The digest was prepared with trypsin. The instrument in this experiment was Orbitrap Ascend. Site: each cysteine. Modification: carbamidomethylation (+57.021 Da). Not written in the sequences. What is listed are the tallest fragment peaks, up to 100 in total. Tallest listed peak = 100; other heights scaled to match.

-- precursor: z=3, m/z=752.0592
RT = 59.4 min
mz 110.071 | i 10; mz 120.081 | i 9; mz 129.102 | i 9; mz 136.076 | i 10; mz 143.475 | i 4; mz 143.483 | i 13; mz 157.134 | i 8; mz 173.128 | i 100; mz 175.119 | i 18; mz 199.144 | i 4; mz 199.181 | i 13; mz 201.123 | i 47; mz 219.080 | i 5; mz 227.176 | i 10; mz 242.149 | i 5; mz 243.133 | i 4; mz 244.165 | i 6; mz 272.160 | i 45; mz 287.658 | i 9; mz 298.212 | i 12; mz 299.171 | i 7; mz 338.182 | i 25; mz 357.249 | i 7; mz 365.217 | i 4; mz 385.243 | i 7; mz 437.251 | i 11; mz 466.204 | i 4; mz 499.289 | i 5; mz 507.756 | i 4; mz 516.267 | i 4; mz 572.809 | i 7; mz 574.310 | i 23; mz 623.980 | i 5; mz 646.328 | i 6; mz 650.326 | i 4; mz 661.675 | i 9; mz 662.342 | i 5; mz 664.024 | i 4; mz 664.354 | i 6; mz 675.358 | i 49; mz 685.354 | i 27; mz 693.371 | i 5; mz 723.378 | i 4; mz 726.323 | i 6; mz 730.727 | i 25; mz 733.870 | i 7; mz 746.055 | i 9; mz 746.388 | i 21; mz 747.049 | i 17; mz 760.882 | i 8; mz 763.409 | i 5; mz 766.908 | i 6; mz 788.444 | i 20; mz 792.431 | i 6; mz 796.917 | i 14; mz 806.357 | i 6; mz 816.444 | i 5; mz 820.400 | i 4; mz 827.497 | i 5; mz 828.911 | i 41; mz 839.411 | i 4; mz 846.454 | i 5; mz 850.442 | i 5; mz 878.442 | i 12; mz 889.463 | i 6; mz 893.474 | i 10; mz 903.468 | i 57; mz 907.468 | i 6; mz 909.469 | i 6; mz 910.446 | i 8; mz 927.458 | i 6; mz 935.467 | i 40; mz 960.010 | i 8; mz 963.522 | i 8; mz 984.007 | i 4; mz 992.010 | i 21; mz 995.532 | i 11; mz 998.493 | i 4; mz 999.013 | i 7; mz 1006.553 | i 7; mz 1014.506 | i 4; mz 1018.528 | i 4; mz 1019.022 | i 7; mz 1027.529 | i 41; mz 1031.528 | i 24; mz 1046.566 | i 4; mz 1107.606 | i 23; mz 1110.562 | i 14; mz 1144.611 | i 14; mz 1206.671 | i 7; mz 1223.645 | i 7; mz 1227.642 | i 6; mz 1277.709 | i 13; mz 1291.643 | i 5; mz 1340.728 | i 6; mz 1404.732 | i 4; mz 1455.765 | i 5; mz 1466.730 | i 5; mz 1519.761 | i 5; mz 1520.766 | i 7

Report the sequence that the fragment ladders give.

With m/z 752.0592 and charge 3+, the precursor has a neutral mass of 2253.156 Da.

y series (read from the C-terminus; start 19.018, water plus a proton):
y1 175.119: +156.101 = R
y2 338.182: +163.063 = Y
y3 437.251: +99.069 = V
y4 574.310: +137.059 = H
y5 675.358: +101.048 = T
y6 788.444: +113.086 = L/I
y7 903.468: +115.024 = D
y8 1031.528: +128.060 = Q
y9 1144.611: +113.083 = L/I
y10 1291.643: +147.032 = M(+15.99)
y11 1404.732: +113.089 = L/I
y12 1519.761: +115.029 = D
The gap from the last y ion to the whole peptide (MH+) is 734.40, which corresponds to a gap, left open

From the N-terminus, the b series, with one proton (1.007) as its origin:
b2 201.123: +200.116 = perhaps L/I + S, or T + V (order unknown)
b3 272.160: +71.037 = A
b4 385.243: +113.083 = L/I
b5 499.289: +114.046 = N
b(n) 850.442: +351.153 = a gap, left open
b(n) 963.522: +113.080 = L/I
b(n) 1110.562: +147.040 = M(+15.99)
b(n) 1223.645: +113.083 = L/I
b(n) 1466.730: +243.085 = perhaps D + Q, or E + N, or G + W (order unknown)

From b 499.289, y 1519.761 and the neutral mass: 236.12 = perhaps H + V (order unknown)

So far the sequence reads <gap 200.116>ALN<gap 236.12>DLM(ox)LQDLTHVYR, with masses in place of the unread parts. Mass does not tell L from I, so L stands for either.

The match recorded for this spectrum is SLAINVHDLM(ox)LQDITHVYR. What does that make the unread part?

200.116 Da is SL, whose residues add up to 200.116.
236.12 Da is VH, whose residues add up to 236.127.
Calculated mass 2253.158 Da; observed 2253.156 Da.

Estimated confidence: 99%
Interpreted peaks:
- a(2), 173.128
- y(7), 903.468
- y(5), 675.358
- b(2), 201.123
- b(3), 272.160
- y(13)²⁺, 828.911
- y(17)²⁺, 1027.529
- y(15)²⁺, 935.467
- y(17)³⁺, 685.354
- y(2), 338.182
- p-CH4SO³⁺, 730.727
- y(8), 1031.528
- y(4), 574.310
- y(16)²⁺, 992.010
- p-NH3³⁺, 746.388
- y(6), 788.444
- y(1), 175.119
- b(10), 1110.562
- y(9), 1144.611
- y(13)-CH4SO²⁺, 796.917
- y(14)²⁺, 878.442
- int. LAI, 298.212
- y(17)-CH4SO²⁺, 995.532
- y(3), 437.251
- imm(H), 110.071
- imm(Y), 136.076
- y(4)²⁺, 287.658
- p-H2O³⁺, 746.055
- y(16)³⁺, 661.675
- b(9), 963.522
- y(16)-CH4SO²⁺, 960.010
- a(4), 357.249
- y(9)²⁺, 572.809
- b(4), 385.243
- y(12)+i, 1520.766
- b(13)²⁺, 733.870
- int. AIN, 299.171
- y(17)-NH3²⁺, 1019.022
- b(11), 1223.645
- y(11)-CH4SO, 1340.728
- y(10)²⁺, 646.328
- y(10)-CH4SO, 1227.642
- b(16)²⁺, 909.469
- a(3), 244.165
- int. LQ, 242.149
- b(8), 850.442
- y(12)-CH4SO, 1455.765
- b(5), 499.289
- y(10), 1291.643
- b(13), 1466.730
- y(12), 1519.761
- y(13)-NH3²⁺, 820.400
- int. NVHD, 466.204
- y(8)-NH3, 1014.506
- y(8)²⁺, 516.267
- b(10)-CH4SO, 1046.566
- y(17)-H2O²⁺, 1018.528
- y(11), 1404.732
- y(8)-NH3²⁺, 507.756